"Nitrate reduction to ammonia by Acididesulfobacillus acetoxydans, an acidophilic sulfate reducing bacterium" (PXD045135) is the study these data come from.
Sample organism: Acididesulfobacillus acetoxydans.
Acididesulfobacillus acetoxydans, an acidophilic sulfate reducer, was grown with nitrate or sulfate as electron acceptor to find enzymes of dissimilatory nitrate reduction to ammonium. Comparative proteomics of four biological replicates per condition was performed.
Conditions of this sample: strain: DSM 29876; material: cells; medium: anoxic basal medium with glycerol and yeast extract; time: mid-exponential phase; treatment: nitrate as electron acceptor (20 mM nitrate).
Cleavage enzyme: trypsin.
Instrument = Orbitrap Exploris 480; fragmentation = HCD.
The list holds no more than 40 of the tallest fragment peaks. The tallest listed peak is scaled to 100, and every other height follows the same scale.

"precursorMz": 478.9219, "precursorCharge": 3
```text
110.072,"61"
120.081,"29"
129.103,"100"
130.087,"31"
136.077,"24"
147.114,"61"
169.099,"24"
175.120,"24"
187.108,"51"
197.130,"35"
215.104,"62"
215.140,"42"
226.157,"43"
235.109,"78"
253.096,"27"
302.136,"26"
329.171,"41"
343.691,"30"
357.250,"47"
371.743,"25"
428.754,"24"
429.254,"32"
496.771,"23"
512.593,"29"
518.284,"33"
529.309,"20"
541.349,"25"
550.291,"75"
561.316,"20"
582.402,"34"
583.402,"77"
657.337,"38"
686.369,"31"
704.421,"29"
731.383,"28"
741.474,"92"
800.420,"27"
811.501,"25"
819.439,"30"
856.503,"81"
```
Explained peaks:
129.10 → y_1-H2O
130.09 → y_1-NH3
136.08 → Y immonium
147.11 → y_1
215.14 → a_2
343.69 → y_6++
518.28 → y_4
686.37 → y_6
731.38 → b_6-H2O
800.42 → y_7
First choice: EITYKNPAELEK
How sure: high
Chemical formula: C64H103N15O22
Calculated mass: 1433.7402 Da
Error: +2.5 ppm
Backbone bonds with an ion: 4 of 11
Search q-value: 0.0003
From protein: Methyltransferase domain protein (DEACI_2052, A0A8S0XD67)
Location: 327-338
Organism: Acididesulfobacillus acetoxydans